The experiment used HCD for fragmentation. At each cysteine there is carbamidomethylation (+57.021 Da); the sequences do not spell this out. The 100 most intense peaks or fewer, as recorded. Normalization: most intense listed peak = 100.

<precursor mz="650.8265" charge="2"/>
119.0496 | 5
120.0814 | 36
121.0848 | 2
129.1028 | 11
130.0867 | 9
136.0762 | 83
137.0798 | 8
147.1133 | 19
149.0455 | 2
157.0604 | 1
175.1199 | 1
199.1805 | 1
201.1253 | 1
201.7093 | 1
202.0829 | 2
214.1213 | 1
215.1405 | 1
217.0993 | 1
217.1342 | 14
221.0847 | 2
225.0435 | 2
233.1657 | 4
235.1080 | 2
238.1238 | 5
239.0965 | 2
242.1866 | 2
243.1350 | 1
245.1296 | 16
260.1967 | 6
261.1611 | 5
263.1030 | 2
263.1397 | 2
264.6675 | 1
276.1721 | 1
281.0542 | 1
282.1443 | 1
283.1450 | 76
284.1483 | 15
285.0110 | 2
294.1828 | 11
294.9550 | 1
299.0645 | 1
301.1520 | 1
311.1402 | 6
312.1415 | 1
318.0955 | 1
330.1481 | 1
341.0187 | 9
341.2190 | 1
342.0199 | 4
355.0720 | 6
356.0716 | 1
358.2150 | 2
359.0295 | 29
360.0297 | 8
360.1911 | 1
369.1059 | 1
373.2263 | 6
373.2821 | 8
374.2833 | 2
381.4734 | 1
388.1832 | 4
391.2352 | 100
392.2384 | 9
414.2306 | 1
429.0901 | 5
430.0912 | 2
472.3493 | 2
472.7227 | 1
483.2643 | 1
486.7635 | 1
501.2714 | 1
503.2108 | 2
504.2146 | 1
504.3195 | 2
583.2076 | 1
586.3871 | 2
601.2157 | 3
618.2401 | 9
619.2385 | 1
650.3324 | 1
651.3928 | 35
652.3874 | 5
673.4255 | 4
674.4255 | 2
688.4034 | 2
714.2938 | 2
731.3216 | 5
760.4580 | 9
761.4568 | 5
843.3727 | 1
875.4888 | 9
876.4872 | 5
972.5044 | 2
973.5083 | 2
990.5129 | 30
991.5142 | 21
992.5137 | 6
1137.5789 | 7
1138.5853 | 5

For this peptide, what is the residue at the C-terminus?
K (lysine).

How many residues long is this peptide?
Number of residues: 11.

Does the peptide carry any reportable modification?
The answer is no.

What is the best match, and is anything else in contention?
- YFDDSSNVILK	confident, 99%

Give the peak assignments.
120.0814 is imm(F); 121.0848 is imm(F) iso1; 129.1028 is y1-18; 130.0867 is y1-17; 136.0762 is imm(Y); 137.0798 is imm(Y) iso1; 147.1133 is y1; 202.0829 is int. SN; 214.1213 is int. NV; 235.1080 is int. FD-28; 242.1866 is y2-18; 260.1967 is y2; 263.1030 is int. FD; 283.1450 is a2; 284.1483 is a2 iso1; 301.1520 is int. SNV; 311.1402 is b2; 312.1415 is b2 iso1; 318.0955 is int. DDS; 373.2821 is y3; 374.2833 is y3 iso1; 388.1832 is int. SSNV; 472.3493 is y4; 586.3871 is y5; 673.4255 is y6; 674.4255 is y6 iso1; 760.4580 is y7; 761.4568 is y7 iso1; 875.4888 is y8; 876.4872 is y8 iso1; 972.5044 is y9-18; 973.5083 is y9-18 iso1; 990.5129 is y9; 991.5142 is y9 iso1; 992.5137 is y9 iso2; 1137.5789 is y10; 1138.5853 is y10 iso1

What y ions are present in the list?
y1, y2, y3, y4, y5, y6, y7, y8, y9 and y10.

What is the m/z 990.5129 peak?
The peak at m/z 990.5129 is assigned to y9, which represents the last 9 residues (DDSSNVILK), charge 1+.